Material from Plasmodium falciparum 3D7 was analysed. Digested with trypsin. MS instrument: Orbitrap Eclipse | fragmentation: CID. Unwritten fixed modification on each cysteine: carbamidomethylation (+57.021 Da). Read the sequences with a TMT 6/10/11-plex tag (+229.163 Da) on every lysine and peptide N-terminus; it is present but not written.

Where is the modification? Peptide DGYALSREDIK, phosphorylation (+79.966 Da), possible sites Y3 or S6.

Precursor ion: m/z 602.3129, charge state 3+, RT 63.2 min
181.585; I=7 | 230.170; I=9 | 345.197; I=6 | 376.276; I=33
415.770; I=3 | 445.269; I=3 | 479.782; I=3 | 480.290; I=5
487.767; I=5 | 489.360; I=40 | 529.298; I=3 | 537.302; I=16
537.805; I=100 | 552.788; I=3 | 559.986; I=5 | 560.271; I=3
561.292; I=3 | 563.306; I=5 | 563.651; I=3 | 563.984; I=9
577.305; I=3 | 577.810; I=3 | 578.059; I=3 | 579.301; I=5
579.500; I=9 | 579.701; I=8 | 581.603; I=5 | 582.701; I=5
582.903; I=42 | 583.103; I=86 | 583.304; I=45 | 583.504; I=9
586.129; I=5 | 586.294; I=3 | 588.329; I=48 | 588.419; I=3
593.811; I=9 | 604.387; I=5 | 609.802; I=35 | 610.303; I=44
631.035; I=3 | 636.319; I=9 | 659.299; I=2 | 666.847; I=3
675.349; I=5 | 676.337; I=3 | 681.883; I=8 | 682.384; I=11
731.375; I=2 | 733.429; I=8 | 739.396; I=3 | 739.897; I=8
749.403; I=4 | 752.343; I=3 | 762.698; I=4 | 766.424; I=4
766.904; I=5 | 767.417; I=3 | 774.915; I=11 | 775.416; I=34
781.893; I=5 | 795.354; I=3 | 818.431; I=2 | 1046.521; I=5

The site that agrees with b4 at 636.319 and b5 at 749.403 is S6 and not Y3. site: S6 | peptide: DGYALS(+79.97)REDIK.

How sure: 99%
Fragment annotation:
230.170: whole tag
345.197: b1
376.276: y1
445.269: y5^2+
479.782: y6-H3PO4^2+
487.767: b7-H3PO4^2+
489.360: y2
604.387: y3
609.802: b9-H3PO4^2+
610.303: b9-H3PO4^2+ M+1
636.319: b4
681.883: y10-H3PO4^2+
682.384: y10-H3PO4^2+ M+1
733.429: y4
749.403: b5
818.431: b6-H3PO4